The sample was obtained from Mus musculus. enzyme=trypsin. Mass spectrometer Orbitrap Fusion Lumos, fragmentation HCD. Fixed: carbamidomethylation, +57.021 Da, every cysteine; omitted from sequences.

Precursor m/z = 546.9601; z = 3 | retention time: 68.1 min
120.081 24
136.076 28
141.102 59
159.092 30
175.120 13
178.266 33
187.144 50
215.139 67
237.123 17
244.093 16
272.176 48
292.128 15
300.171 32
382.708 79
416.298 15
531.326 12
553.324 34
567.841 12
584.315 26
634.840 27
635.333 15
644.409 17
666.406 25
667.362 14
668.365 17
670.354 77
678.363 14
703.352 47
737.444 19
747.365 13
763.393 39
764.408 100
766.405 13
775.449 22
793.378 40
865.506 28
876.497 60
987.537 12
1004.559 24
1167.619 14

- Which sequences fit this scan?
  IWATYQTMLDKIR
Estimated probability: 0.99

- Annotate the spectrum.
  Imm-Y (136.076) | Imm-W (159.092) | y1 (175.120) | a2 (272.176) | b2 (300.171) | y3 (416.298) | y4 (531.326) | y9^2 (584.315) | y10^2 (634.840) | y5 (644.409) | y11^2 (670.354) | y12^2 (763.393) | y6 (775.449) | y7 (876.497) | y8-NH3 (987.537) | y8 (1004.559) | y9 (1167.619)
Probably co-isolated: STTTIGLVQALGAHLR, 3+, precursor 546.65. Ions: y5 (553.324) | y6 (666.406) | y7 (737.444) | y8 (865.506)